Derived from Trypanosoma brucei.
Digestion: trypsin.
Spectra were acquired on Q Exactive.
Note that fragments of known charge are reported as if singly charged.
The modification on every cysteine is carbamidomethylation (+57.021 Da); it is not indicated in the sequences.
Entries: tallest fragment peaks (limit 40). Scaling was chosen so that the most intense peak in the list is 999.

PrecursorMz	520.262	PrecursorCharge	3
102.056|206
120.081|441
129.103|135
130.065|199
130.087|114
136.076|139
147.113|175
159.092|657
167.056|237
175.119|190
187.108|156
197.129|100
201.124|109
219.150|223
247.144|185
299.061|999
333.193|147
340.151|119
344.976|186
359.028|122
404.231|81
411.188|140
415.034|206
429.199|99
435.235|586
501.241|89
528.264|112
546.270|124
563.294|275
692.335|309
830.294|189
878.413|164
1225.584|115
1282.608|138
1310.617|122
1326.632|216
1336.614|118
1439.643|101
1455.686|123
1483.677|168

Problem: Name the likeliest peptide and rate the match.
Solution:
1. VFISSFWEQPYR	high

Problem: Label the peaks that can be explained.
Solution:
  175.119 y1
  435.235 y3
  563.294 y4
  692.335 y5
  878.413 y6
  247.144 b2
  546.270 y4-NH3
  219.150 a2
  102.056 immonium E
  120.081 immonium F
  136.076 immonium Y
  159.092 immonium W

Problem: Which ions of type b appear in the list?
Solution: b2.

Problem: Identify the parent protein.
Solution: Sarcoplasmic reticulum glycoprotein, putative (Tb04.1H19.730, Q584E9), residues 257 to 268.

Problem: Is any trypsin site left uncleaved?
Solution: No, none.